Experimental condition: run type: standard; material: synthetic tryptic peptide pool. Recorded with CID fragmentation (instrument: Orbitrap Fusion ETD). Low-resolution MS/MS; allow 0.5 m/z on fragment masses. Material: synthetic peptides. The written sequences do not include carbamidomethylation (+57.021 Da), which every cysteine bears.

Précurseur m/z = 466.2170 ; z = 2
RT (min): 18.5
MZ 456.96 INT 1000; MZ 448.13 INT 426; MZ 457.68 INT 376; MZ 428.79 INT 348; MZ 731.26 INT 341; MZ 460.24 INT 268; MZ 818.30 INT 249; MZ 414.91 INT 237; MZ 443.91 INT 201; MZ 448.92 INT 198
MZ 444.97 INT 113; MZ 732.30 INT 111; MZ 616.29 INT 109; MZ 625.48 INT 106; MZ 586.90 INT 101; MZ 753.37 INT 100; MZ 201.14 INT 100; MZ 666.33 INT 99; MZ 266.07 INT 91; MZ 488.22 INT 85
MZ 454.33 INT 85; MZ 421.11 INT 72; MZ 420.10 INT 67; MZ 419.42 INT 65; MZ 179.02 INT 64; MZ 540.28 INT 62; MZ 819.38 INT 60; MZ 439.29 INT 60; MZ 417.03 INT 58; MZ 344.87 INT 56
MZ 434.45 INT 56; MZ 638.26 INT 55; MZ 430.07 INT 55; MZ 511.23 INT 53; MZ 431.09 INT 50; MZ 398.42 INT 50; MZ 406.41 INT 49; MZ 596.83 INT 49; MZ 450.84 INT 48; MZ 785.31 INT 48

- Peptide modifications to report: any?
  Negative.

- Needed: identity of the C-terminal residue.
  G, that is, glycine.

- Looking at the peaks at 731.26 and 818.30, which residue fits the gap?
  Subtraction gives 87.04, which matches the residue mass of serine (S) (87.03).

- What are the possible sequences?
    ISDQGHFAG (almost certain)

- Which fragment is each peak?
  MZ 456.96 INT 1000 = precursor-H2O^2+; MZ 448.13 INT 426 = ?; MZ 457.68 INT 376 = ?; MZ 428.79 INT 348 = b8^2+; MZ 731.26 INT 341 = y7; MZ 460.24 INT 268 = ?; MZ 818.30 INT 249 = y8; MZ 414.91 INT 237 = ?; MZ 443.91 INT 201 = ?; MZ 448.92 INT 198 = ?
MZ 444.97 INT 113 = ?; MZ 732.30 INT 111 = y7 isotope; MZ 616.29 INT 109 = y6; MZ 625.48 INT 106 = ?; MZ 586.90 INT 101 = ?; MZ 753.37 INT 100 = ?; MZ 201.14 INT 100 = b2; MZ 666.33 INT 99 = ?; MZ 266.07 INT 91 = ?; MZ 488.22 INT 85 = y5
MZ 454.33 INT 85 = ?; MZ 421.11 INT 72 = ?; MZ 420.10 INT 67 = ?; MZ 419.42 INT 65 = ?; MZ 179.02 INT 64 = ?; MZ 540.28 INT 62 = ?; MZ 819.38 INT 60 = y8 isotope; MZ 439.29 INT 60 = ?; MZ 417.03 INT 58 = ?; MZ 344.87 INT 56 = ?
MZ 434.45 INT 56 = ?; MZ 638.26 INT 55 = b6; MZ 430.07 INT 55 = ?; MZ 511.23 INT 53 = ?; MZ 431.09 INT 50 = ?; MZ 398.42 INT 50 = ?; MZ 406.41 INT 49 = ?; MZ 596.83 INT 49 = ?; MZ 450.84 INT 48 = ?; MZ 785.31 INT 48 = b7

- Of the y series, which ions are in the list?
  y5, y6, y7 and y8.

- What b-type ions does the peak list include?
  b2, b6, b7 and b8.

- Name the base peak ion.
  m/z 456.96: precursor-H2O^2+, the whole peptide after loss of water.